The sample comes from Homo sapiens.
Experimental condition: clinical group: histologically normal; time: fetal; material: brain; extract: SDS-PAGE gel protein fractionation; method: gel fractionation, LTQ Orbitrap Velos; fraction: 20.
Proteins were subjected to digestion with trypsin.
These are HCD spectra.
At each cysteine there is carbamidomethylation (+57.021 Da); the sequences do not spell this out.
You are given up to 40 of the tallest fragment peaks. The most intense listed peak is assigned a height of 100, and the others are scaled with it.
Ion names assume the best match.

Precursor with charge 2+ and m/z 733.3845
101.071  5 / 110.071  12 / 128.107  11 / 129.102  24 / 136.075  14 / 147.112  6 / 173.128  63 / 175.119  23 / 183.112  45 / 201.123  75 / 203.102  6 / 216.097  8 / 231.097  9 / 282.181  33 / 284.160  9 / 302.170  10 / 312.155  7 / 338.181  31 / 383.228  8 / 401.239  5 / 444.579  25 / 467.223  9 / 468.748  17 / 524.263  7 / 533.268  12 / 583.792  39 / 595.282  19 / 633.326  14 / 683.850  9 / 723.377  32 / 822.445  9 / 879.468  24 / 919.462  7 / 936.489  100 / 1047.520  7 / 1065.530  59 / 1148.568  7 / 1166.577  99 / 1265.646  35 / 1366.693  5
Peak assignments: 175.12 -> y1+ | 338.18 -> y2+ | 467.22 -> y3+ | 595.28 -> y4+ | 723.38 -> y5+ | 822.45 -> y6+ | 879.47 -> y7+ | 936.49 -> y8+ | 468.75 -> y8++ | 1065.53 -> y9+ | 533.27 -> y9++ | 1166.58 -> y10+ | 583.79 -> y10++ | 1265.65 -> y11+ | 633.33 -> y11++ | 1366.69 -> y12+ | 683.85 -> y12++ | 201.12 -> b2+ | 401.24 -> b4+ | 919.46 -> y8-NH3+ | 1047.52 -> y9-H2O+ | 524.26 -> y9-H2O++ | 1148.57 -> y10-H2O+ | 183.11 -> b2-H2O+ | 282.18 -> b3-H2O+ | 383.23 -> b4-H2O+ | 173.13 -> a2+ | 203.10 -> internal-TE-CO | 231.10 -> internal-TE | 284.16 -> internal-TVT-H2O | 302.17 -> internal-TVT | 101.07 -> imm(Q) | 136.08 -> imm(Y)
Suggested sequence: VTVTEGGVKQEYR
Reliability: confident, 99%
Modified residues: none
Chemical formula: C63H104N18O22
Calculated monoisotopic mass: 1464.7573 Da
Intensity explained: 90%
Bond coverage: 12 of 12
Taxon: Homo sapiens
Measured neutral mass: 1464.754 Da
Residues the ladder does not order: none